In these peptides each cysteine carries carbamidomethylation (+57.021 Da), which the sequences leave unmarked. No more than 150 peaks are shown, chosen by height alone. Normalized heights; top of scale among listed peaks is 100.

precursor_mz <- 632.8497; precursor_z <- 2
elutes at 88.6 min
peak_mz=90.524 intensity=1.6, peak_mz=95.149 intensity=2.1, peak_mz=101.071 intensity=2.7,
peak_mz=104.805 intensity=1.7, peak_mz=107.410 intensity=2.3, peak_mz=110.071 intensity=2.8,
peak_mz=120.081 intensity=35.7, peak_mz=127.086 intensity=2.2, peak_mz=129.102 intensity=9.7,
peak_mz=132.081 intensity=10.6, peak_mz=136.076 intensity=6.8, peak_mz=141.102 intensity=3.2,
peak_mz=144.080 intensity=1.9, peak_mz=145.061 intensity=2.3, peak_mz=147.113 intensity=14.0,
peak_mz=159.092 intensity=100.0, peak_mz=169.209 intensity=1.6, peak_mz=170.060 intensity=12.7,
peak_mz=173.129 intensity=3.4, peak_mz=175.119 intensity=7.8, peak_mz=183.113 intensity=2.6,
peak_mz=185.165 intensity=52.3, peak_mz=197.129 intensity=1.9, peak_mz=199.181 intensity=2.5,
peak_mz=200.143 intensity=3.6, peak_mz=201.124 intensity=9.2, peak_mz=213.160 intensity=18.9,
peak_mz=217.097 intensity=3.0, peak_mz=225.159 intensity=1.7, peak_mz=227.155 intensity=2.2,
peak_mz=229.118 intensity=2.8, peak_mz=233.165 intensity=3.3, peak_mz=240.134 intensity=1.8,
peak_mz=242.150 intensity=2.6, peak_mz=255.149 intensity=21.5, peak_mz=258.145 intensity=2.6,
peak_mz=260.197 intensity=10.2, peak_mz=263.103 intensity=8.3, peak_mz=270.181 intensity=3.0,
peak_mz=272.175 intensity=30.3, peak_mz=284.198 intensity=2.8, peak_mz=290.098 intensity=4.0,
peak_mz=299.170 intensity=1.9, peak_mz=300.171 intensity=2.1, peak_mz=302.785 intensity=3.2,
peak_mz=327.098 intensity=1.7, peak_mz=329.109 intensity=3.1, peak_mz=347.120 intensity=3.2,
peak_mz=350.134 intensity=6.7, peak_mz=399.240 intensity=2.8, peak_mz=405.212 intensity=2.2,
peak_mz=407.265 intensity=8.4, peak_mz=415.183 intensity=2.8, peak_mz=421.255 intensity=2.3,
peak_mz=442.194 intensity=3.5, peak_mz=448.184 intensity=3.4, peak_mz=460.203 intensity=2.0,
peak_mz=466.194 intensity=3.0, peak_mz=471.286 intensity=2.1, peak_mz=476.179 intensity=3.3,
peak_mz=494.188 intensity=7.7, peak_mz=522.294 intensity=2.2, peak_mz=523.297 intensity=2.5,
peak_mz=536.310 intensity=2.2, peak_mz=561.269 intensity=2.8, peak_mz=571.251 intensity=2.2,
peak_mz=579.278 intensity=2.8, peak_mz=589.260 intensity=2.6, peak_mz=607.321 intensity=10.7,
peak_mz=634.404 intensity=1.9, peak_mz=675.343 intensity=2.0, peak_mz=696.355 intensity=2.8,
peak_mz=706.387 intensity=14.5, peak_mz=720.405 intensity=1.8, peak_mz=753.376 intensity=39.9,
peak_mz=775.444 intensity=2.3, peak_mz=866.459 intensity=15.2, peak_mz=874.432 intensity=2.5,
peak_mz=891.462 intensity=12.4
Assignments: y1 +K at 147.113, y2 +L at 260.197, y3 +F at 407.265, y4 +D at 522.294, y6 +SS at 696.355, y7 +G at 753.376, y8 +I at 866.459, b2 +LV at 213.160, b3 +W at 399.240, y1-H2O at 129.102, a2 at 185.165, int GS at 145.061, int IGS-H2O at 240.134, int IGS at 258.145, int DF at 263.103, int WI-CO at 272.175, int SSD at 290.098, int WI at 300.171, int GSSD at 347.120, int SDF at 350.134, imm F at 120.081, imm W at 159.092
Best match: LVWIGSSDFLK
Estimated confidence: high
Modified residues: none | Chemical formula: C61H93N13O16 | Calculated monoisotopic mass: 1263.6863 Da | Precursor mass error: -1.2 ppm | Share of listed intensity explained: 62% | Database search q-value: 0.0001 | Protein match: Dolichyl-diphosphooligosaccharide--protein glycosyltransferase subunit WBP1 (WBP1, P33767) | Location: 229-239 | Taxon: Saccharomyces cerevisiae | Neutral mass: 1263.685 Da

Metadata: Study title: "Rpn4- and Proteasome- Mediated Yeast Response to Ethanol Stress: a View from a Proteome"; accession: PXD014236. Material from Saccharomyces cerevisiae was analysed. Sample conditions: medium: YPD. Enzyme: trypsin. The data come from Q Exactive HF.